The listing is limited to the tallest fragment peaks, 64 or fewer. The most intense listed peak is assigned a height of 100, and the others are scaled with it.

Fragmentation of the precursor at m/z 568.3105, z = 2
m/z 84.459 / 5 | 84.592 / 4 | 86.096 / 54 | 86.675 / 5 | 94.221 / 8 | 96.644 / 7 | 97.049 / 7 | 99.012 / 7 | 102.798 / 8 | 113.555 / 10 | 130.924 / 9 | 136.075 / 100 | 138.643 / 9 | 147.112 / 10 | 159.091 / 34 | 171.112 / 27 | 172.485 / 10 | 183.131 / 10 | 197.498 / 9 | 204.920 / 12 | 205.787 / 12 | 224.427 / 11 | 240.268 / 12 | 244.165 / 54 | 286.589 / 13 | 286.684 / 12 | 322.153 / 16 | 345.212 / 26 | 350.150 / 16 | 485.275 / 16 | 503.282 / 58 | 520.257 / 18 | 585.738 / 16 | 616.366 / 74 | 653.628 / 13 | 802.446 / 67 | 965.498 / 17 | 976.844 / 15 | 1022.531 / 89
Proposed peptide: IGYWLGTTPK
Confidence: 0.99
PTMs: none | Elemental formula: C55H82N12O14 | Theoretical neutral mass: 1134.6073 Da | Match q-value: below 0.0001 | Observed mass: 1134.606 Da
Assigned peaks:
- 86.096: L/I immonium
- 136.075: Y immonium
- 147.112: y(1)
- 159.091: W immonium
- 171.112: b(2)
- 244.165: y(2)
- 322.153: internal-YW-28
- 345.212: y(3)
- 350.150: internal-YW
- 485.275: y(5)-18
- 503.282: y(5)
- 520.257: b(4)
- 616.366: y(6)
- 802.446: y(7)
- 965.498: y(8)
- 1022.531: y(9)

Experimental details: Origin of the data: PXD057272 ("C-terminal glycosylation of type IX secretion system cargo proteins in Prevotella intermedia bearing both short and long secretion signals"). Species of origin: Prevotella intermedia ATCC 25611 = DSM 20706. Sample details: strain: ATCC 25611; medium: brain-heart infusion and tryptic soy broth with hemin, vitamin K and cysteine; time: 24 h growth. Cleavage enzyme: trypsin. MS/MS acquired on Orbitrap Fusion Lumos.